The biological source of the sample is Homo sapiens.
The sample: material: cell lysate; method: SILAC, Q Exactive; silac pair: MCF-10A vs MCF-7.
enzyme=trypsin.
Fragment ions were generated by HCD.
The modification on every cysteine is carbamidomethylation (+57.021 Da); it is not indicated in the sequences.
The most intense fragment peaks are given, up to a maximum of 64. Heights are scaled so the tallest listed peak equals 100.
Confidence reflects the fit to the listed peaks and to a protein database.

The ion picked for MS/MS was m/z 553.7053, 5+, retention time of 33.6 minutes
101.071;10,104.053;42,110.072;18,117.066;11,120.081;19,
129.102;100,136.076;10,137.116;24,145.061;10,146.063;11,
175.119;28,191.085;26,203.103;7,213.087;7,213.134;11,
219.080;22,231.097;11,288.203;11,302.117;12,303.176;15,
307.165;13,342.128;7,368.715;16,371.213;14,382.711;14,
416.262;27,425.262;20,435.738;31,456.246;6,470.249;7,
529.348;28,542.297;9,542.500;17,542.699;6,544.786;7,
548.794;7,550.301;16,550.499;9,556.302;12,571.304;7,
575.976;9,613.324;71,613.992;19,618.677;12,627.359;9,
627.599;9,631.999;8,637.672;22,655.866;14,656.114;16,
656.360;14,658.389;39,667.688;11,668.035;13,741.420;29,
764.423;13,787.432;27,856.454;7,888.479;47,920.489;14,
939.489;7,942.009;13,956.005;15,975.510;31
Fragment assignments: 175.119 is y1 +R, 288.203 is y2 +I, 425.262 is y3 +H, 213.134 is y3++, 556.302 is y4 +M, 613.324 is y5 +G, 307.165 is y5++, 741.420 is y6 +K, 371.213 is y6++, 575.976 is y15+++, 618.677 is y16+++ +K, 542.297 is y23^5, 145.061 is b2 +GS, 627.359 is b6, 764.423 is b7 +H, 382.711 is b7++, 456.246 is b8++ +F, 856.454 is b15++, 571.304 is b15+++, 920.489 is b16++ +Q, 613.992 is b16+++, 956.005 is b17++ +A, 637.672 is b17+++, 117.066 is a2, 550.301 is parent-NH3^5, 203.103 is ET-CO internal, 213.087 is ET-H2O internal, 231.097 is ET internal, 101.071 is imm(Q), 104.053 is imm(M), 110.072 is imm(H), 120.081 is imm(F), 542.500 is y23^5 13C, 542.699 is y23^5 13C2, 550.499 is parent-NH3^5 13C
Matches:
1) GSNLRVHFKNTRETAQAIKGMHIR | 0.99
Calculated mass: 2763.4827 Da | Error: +2.7 ppm | Backbone bonds with an ion: 15 of 23 | Source protein: Large ribosomal subunit protein uL22 (RPL17, P18621) | Residues: 19-42 | Protein's organism: Homo sapiens | Order taken from the database: N3-V6, N10-A15